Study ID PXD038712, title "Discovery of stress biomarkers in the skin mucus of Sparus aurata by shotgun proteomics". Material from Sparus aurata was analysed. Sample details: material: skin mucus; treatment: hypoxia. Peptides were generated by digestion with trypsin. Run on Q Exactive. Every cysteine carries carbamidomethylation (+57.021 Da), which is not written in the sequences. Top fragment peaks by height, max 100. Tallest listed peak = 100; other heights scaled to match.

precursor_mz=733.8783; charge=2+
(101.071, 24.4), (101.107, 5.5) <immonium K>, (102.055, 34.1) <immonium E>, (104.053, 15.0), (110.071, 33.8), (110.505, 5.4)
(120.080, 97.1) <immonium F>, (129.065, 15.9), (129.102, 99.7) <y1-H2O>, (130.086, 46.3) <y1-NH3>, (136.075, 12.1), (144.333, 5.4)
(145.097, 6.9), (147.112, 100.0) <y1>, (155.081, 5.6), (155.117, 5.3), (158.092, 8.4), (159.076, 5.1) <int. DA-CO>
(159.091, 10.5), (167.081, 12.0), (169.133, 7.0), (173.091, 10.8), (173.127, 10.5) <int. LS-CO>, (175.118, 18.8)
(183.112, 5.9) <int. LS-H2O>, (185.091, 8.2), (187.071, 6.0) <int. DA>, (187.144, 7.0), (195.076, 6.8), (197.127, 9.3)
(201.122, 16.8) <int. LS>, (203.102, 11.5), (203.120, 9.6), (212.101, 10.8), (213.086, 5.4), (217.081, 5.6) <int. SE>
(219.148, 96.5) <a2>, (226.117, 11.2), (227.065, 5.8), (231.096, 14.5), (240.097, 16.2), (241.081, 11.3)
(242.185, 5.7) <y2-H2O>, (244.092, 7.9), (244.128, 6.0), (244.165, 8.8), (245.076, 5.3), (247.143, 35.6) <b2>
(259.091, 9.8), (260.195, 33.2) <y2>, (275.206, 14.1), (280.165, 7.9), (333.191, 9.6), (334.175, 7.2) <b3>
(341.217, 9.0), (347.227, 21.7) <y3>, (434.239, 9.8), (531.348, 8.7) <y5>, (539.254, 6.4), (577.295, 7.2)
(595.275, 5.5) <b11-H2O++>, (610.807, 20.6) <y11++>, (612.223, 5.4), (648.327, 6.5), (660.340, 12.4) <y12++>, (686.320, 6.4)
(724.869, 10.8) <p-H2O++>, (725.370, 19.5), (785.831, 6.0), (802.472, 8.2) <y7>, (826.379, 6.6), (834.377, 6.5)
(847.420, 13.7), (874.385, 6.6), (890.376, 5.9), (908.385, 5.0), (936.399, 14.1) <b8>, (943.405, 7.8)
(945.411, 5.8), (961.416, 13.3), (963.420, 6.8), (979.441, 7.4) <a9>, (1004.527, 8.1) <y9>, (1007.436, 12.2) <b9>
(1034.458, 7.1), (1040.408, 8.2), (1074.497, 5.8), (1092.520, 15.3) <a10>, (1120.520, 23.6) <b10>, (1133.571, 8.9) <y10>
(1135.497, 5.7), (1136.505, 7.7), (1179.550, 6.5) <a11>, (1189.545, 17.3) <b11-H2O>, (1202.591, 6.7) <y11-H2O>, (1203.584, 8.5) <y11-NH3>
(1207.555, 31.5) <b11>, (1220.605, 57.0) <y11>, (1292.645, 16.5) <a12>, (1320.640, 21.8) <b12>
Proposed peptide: FVSESDRDALSLK
How sure: almost certain
Modifications: none; Elemental formula: C63H103N17O23; Mass error: +0.5 ppm; Cleavages seen: 10 of 12; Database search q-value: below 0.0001; Protein match: Heat shock protein 4b (HSPA4, A0A671WZR4); Residues: 647-659; Protein's organism: Sparus aurata; Measured neutral mass: 1465.742 Da; Residues whose order the peaks leave open: S5-D6, R7-D8